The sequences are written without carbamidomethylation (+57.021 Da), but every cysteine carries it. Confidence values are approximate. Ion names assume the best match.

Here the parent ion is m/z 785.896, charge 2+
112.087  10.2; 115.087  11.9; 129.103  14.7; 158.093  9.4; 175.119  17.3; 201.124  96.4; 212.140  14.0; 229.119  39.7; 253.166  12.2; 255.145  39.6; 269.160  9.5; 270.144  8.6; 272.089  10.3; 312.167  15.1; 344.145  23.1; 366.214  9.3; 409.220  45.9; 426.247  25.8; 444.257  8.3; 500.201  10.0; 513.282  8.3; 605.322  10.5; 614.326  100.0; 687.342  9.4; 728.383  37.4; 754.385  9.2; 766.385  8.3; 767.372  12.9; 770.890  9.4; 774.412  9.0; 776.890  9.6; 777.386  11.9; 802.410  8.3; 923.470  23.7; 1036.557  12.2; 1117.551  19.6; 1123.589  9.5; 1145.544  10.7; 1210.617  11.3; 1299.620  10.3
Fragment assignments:
175.119: y1 +R
426.247: y4 +PGP
513.282: y5 +S
687.342: y7 +SS
614.326: y12++
728.383: y14++ +LD
229.119: b2 +DL
344.145: b3 +D
1145.544: b11
1299.620: b13 +PG
158.093: y1-NH3
255.145: y2-NH3
312.167: y3-NH3
409.220: y4-NH3
766.385: y8-H2O
767.372: y8-NH3
923.470: y9-NH3
1036.557: y10-NH3
1123.589: y11-NH3
1210.617: y12-NH3
605.322: y12-H2O++
500.201: b5-H2O
201.124: a2
1117.551: a11
776.890: precursor-H2O++
777.386: precursor-NH3++
444.257: int. SSLR
112.087: imm(R-NH3)
Proposed sequence: DLDSSLRPSSSPGPR - 0.99
PTMs: none
Calculated mass: 1569.7747 Da
Matched intensity: 84%
Bond coverage: 8 of 14
Observed mass: 1569.777 Da
Stretches of unproven order: S4-P8, P12-G13

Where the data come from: The sample: run type: standard. Tandem mass spectra were obtained by HCD. Sample: chemically synthesised peptides.